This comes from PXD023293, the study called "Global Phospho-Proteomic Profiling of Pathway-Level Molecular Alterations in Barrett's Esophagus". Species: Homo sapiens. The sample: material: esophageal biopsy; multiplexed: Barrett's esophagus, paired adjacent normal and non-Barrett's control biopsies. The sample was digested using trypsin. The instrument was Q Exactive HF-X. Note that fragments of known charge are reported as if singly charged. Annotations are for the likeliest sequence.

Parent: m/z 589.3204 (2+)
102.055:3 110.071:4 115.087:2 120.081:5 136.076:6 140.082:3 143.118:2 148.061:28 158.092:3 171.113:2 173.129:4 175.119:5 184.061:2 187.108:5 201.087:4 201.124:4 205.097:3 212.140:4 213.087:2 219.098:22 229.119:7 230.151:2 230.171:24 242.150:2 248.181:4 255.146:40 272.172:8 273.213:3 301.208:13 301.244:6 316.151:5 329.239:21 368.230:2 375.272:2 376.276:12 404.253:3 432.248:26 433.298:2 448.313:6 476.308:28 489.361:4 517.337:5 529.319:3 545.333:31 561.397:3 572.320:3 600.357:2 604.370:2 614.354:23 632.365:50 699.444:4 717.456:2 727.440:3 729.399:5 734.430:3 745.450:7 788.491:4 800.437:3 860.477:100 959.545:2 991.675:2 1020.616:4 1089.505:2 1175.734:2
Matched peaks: 148.061 y1 +E, 219.098 y2 +A, 301.208 b1 +[TMT6plex]-A, 432.248 b2 +M, 545.333 b3 +L, 632.365 b4 +S, 745.450 b5 +I, 860.477 b6 +D, 959.545 b7 +V, 201.087 y2-H2O, 614.354 b4-H2O, 727.440 b5-H2O, 273.213 a1, 404.253 a2, 517.337 a3, 604.370 a4, 717.456 a5, 143.118 int. VA-CO, 171.113 int. VA, 173.129 int. LS-CO, 201.124 int. LS, 229.119 int. ID, 316.151 int. SID, 102.055 imm E, 230.171 cleaved tag
ID: [TMT6plex]-AMLSIDVAE, secure
Elemental formula: C48[13C]4H89N10[15N]O17S
Backbone bonds with an ion: 8 of 8
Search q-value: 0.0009
From protein: Protein-glutamine gamma-glutamyltransferase E (TGM3, Q08188)
Stretches of unproven order: none